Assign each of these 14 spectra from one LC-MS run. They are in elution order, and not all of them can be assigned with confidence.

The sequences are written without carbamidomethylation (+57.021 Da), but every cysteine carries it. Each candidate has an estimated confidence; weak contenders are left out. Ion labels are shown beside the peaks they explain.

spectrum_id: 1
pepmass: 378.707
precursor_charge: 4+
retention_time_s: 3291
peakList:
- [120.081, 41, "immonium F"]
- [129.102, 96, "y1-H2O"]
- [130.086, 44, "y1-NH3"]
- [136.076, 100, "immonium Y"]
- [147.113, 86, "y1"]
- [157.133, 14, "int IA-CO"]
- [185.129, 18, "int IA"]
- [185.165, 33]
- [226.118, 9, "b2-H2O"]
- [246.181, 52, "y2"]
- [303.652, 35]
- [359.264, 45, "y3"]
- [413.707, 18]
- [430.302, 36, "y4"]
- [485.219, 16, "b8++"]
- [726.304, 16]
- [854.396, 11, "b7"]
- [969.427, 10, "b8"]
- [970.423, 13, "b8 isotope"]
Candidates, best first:
- DKKFDGYDIALVK 99%
Formula: C70H110N16O21
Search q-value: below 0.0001
Protein: Transporter substrate-binding domain-containing protein (IGS65_005615, A0AAX1JZT6)
Position in protein: 49-61

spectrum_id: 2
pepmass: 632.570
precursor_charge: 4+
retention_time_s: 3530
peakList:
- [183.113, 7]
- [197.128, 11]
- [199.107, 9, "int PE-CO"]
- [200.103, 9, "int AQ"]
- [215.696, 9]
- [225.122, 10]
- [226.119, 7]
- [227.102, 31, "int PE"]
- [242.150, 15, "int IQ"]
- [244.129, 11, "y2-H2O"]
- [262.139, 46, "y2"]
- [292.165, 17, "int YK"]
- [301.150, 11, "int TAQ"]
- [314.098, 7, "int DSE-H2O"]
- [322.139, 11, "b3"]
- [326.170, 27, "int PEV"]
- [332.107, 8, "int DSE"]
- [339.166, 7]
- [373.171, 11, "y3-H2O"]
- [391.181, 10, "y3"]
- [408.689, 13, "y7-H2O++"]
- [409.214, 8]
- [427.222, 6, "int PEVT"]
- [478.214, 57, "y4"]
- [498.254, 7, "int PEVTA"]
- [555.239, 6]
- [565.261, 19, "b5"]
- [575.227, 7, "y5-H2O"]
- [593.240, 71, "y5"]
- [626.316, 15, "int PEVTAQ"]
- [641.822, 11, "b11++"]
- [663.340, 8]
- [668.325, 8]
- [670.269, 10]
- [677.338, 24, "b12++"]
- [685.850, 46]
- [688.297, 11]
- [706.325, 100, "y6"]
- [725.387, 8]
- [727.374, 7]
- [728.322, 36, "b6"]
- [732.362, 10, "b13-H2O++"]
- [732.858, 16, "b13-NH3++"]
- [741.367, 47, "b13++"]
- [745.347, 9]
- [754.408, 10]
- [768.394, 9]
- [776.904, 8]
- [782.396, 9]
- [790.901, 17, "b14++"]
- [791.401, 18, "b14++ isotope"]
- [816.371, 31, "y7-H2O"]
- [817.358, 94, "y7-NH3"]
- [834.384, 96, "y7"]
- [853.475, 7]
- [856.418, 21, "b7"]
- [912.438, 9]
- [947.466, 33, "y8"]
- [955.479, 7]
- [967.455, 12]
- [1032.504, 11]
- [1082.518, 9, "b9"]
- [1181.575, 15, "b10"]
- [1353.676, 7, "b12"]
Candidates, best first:
- SAYKDYKPEVTAQVIQLDSEDK 99%
Formula: C111H175N27O40
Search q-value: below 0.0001
Protein: Foldase protein PrsA (prsA, Q8CVC6)
Position in protein: 138-159

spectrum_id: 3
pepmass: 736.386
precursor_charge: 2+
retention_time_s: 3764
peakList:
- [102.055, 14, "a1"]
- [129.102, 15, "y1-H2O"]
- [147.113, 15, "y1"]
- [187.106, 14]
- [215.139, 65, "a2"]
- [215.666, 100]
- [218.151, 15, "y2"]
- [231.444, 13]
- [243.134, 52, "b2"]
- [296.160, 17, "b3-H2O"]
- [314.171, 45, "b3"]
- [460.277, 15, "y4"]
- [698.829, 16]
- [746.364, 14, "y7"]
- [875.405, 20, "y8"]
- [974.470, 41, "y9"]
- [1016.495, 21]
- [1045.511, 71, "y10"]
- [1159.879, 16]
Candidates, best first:
- ELAIAVENGDLEAK 99%
Formula: C63H106N16O24
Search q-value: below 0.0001
Protein: RNA polymerase sigma factor SigA (sigA, O33662)
Position in protein: 121-134

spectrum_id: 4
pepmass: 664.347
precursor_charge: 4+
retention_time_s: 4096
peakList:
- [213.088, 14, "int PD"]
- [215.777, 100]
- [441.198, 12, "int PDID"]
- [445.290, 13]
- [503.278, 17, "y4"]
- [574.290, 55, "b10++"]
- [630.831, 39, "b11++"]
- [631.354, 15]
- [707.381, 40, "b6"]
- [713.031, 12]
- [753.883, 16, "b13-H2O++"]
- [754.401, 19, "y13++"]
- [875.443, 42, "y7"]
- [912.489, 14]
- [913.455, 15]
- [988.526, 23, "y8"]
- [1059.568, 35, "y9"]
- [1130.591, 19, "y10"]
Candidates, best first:
- KLQEAHPDIDIYTAALDEKLNEK 90%
Formula: C117H188N30O40
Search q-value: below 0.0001
Protein: Uracil phosphoribosyltransferase (upp, Q8DST6)
Position in protein: 169-191

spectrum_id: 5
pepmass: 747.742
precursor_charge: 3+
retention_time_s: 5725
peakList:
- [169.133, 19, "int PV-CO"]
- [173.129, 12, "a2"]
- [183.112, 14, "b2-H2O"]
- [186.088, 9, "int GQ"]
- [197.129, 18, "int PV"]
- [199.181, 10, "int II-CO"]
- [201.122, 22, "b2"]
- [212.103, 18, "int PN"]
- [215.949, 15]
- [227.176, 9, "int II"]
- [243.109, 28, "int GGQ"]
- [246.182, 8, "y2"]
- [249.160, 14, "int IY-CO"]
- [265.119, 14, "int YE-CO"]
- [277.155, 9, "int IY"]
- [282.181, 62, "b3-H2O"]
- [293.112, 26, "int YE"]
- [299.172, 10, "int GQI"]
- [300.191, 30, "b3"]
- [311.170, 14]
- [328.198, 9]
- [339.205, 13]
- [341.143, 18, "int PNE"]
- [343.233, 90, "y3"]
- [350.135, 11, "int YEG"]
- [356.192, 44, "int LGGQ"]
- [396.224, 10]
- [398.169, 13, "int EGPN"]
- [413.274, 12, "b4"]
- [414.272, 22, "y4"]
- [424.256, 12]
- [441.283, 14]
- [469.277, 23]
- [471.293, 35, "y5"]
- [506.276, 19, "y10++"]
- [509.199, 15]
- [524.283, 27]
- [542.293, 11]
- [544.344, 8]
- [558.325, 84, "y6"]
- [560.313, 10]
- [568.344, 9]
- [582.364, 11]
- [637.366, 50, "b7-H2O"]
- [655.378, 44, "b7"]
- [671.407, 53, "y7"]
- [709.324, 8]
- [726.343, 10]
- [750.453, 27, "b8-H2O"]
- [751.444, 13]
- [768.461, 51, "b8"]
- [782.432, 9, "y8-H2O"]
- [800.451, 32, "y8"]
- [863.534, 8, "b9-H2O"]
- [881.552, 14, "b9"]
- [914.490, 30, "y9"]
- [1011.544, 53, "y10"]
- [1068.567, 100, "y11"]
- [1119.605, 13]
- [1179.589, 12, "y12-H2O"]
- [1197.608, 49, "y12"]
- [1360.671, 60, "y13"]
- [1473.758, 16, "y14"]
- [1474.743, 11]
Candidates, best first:
- ISVLGGQIIYEGPNELSGAPVK 99%
Formula: C101H165N25O32
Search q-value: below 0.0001
Protein: UDP-N-acetylglucosamine 1-carboxyvinyltransferase 2 (murA2, Q8DT24)
Position in protein: 346-367

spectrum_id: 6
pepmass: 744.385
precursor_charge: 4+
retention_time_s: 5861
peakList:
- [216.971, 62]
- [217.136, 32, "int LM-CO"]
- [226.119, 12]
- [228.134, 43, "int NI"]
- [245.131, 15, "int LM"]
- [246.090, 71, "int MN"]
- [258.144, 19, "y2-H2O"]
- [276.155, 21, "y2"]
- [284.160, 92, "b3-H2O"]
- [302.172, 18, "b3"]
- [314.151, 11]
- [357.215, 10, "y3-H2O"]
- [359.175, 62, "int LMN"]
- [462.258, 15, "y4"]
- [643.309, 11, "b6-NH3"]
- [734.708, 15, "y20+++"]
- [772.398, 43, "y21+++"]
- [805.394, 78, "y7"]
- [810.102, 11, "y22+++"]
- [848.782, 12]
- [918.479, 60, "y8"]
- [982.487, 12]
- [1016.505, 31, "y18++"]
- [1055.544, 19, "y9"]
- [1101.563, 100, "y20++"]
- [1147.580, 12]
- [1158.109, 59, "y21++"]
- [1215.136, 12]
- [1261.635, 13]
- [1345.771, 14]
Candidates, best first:
- STLMNIIGLLDRPSSGTYHLSQQSVEK 90%
Formula: C128H212N36O43S
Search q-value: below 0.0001
Protein: ABC transporter ATP-binding protein (IGS65_003820, A0AAX1K4E5)
Position in protein: 51-77

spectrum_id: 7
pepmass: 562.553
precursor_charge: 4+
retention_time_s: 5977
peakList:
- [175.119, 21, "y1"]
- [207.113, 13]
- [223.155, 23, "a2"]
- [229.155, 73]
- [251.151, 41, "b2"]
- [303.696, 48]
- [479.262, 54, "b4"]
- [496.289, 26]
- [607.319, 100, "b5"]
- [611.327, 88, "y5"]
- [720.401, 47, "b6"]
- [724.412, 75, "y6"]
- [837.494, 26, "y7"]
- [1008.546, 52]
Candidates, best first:
- HIEVQILGDSFGNIIHLGER 90%
Formula: C100H159N29O30
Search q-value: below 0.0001
Protein: Biotin carboxylase (IGS65_000110, A0AAX1K2Z3)
Position in protein: 208-227

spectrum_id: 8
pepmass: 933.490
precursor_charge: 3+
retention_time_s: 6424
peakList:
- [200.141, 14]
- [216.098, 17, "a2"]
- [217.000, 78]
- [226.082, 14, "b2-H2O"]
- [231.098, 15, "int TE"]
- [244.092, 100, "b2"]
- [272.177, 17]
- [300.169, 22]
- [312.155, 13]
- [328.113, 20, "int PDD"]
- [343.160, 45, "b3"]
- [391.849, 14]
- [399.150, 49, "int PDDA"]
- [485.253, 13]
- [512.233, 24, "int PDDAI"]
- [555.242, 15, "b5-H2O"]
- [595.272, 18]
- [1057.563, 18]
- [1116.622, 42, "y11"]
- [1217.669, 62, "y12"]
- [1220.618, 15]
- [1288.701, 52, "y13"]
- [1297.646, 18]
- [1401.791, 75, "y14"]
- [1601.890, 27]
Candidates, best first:
- NEVTEIPDDAITVIATGPLTSDSLAKK 90%
Formula: C121H204N30O45
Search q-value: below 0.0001
Protein: Methylenetetrahydrofolate--tRNA-(uracil-5-)-methyltransferase TrmFO (trmFO, P05428)
Position in protein: 121-147

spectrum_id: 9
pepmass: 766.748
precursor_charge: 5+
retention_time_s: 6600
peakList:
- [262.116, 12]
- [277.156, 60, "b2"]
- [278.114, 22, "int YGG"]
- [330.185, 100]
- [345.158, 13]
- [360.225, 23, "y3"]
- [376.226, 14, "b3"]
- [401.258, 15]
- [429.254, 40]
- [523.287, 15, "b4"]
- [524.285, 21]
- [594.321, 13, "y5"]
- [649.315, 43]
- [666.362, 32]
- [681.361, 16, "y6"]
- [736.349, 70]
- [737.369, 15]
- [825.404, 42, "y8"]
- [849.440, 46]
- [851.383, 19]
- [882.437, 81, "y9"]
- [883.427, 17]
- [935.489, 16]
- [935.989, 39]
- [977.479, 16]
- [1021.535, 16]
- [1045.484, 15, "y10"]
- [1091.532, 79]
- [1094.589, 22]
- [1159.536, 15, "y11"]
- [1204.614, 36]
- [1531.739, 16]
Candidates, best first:
- YLVFEASTGTENYQGEDQIYNFTNYGGSSAYNVK 90%
Formula: C171H241N41O60
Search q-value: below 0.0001
Protein: Levansucrase (ftf, P11701)
Position in protein: 412-445

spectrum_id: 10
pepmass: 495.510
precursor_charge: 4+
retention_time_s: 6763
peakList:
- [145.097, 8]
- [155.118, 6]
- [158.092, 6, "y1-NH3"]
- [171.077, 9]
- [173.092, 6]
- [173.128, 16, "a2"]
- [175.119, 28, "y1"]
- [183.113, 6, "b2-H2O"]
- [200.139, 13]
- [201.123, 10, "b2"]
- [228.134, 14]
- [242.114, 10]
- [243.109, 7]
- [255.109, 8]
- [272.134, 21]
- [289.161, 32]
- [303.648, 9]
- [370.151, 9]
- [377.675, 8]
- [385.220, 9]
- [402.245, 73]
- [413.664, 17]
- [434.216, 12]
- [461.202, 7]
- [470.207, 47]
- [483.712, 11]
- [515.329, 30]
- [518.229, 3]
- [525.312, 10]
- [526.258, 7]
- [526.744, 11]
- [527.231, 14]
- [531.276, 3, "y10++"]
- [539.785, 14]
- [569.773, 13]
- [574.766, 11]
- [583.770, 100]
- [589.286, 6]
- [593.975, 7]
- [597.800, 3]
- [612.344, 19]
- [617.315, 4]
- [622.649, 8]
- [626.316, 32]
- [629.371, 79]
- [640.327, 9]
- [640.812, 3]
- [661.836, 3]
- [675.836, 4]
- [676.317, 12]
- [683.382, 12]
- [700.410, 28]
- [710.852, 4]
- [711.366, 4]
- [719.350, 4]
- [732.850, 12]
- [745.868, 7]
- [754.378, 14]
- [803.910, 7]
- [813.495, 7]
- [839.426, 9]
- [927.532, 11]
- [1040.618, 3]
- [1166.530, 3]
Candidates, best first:
- SLFDWVGLANFGNVLNGR 45%

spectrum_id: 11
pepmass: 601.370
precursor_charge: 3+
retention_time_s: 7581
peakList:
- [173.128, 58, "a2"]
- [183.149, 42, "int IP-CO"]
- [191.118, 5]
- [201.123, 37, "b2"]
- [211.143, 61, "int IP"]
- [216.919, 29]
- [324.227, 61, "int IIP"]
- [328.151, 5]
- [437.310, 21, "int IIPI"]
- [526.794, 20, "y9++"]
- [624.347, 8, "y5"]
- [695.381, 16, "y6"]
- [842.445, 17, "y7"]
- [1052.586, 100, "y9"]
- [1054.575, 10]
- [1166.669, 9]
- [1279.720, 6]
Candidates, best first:
- SIIPILIPLFASSFKR 90%
Formula: C88H144N20O20
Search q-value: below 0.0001
Protein: Energy-coupling factor transporter transmembrane protein EcfT (ecfT, A0AAX1K1B1)
Position in protein: 199-214

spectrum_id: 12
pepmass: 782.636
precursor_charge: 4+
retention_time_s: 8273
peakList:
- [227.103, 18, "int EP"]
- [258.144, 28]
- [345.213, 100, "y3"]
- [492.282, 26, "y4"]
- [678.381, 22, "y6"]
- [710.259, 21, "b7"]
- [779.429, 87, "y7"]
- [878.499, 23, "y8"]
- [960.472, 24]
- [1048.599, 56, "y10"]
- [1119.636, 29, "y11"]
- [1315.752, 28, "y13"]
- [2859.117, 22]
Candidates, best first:
- MMGDGFAVEPENGNIYSPVAGLVTSVFPTK 90%
Formula: C140H215N33O44S2
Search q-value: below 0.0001

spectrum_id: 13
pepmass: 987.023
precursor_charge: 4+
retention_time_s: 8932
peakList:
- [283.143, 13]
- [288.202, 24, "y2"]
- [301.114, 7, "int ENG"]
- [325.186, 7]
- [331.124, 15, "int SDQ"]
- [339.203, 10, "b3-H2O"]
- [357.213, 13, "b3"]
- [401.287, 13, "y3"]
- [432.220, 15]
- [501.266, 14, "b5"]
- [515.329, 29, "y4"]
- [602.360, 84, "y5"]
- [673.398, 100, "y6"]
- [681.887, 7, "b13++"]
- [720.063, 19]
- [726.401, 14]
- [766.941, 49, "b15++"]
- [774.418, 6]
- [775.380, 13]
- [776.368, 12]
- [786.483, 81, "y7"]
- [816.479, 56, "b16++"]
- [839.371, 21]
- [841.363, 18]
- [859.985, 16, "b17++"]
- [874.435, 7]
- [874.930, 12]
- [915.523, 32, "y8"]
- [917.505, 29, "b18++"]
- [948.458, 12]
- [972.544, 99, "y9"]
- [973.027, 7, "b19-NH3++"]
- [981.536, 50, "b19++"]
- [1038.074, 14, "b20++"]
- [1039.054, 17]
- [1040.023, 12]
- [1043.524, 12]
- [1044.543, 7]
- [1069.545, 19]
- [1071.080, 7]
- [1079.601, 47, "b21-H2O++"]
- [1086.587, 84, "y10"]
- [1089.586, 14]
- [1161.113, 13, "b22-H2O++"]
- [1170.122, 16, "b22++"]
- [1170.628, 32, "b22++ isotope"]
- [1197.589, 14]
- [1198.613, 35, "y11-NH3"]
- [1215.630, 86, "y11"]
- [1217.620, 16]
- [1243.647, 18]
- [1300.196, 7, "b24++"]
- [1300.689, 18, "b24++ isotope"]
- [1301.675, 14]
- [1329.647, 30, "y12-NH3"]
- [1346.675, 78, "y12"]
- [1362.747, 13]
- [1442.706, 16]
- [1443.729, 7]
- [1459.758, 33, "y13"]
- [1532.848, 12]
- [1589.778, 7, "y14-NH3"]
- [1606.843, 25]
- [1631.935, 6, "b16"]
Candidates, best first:
- DKLGSPLARPIVDGLVSDQLTYFLMENGELASNLIR 99%
Formula: C175H286N46O55S
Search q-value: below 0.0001
Protein: DNA topoisomerase 4 subunit B (parE, A0AAX1K4A9)
Position in protein: 347-382

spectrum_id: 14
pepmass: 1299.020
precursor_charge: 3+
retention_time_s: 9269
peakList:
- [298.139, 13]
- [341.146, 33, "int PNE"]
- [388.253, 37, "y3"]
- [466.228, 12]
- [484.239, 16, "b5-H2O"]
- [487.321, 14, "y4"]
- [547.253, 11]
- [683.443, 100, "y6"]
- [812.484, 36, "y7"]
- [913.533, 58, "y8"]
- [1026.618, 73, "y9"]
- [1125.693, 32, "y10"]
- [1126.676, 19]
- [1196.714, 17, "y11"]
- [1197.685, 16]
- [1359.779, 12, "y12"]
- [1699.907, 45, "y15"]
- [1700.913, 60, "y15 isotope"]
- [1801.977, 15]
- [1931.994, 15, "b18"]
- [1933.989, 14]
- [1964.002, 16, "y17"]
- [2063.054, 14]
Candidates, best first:
- SVIDSIADYLDGDLNKIVYTPNEYAVLTEPVVLQK 90%
Formula: C177H280N40O58
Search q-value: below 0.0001
Protein: DNA-directed RNA polymerase subunit beta (rpoB, Q8DS46)
Position in protein: 318-352

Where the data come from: In terms of species, the sample is from Streptococcus mutans serotype C. Experimental condition: material: cytoplasmic membrane; medium: Terleckyj defined medium; genotype: srtA deletion. Proteins were cut into peptides with trypsin. The instrument was Q Exactive HF.